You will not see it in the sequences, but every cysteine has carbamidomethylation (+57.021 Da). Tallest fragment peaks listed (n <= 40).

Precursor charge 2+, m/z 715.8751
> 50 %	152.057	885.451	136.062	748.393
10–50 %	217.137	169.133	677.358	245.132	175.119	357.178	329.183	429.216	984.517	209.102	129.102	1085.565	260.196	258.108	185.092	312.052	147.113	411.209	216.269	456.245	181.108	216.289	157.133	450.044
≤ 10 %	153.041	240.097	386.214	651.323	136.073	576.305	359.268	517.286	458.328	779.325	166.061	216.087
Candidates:
1. LMTTVHATTATQR - high, 99%
Monoisotopic mass: 1429.7347 Da; Precursor error: +0.6 ppm; Share of listed intensity explained: 40%; Source protein: Glyceraldehyde-3-phosphate dehydrogenase (gapA, B4EXT7); Location: 172-184; Species: Proteus mirabilis; Observed mass: 1429.736 Da; Specificity: one end was not made by the enzyme; Residues the ladder does not order: L1-M2, T9-Q12
Labelled peaks: y1 175.119; a2 217.137; b2 245.132; y3-H2O 386.214; b4-H2O 429.216; y5 576.305; y6 677.358; y7 748.393; y8 885.451; y9 984.517; y10 1085.565

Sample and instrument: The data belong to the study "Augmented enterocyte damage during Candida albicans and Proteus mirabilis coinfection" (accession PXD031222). Organisms in this study: Candida albicans and Proteus mirabilis HI4320. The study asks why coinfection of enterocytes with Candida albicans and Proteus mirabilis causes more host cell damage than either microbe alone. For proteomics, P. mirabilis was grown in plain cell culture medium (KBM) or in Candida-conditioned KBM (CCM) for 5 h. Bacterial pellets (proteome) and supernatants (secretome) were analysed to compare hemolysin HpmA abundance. Recorded for this sample: strain: HI4320; medium: KBM cell culture medium; treatment: none (unconditioned medium); time: 5 h. The proteins had been digested by trypsin. The instrument in this experiment was Q Exactive HF.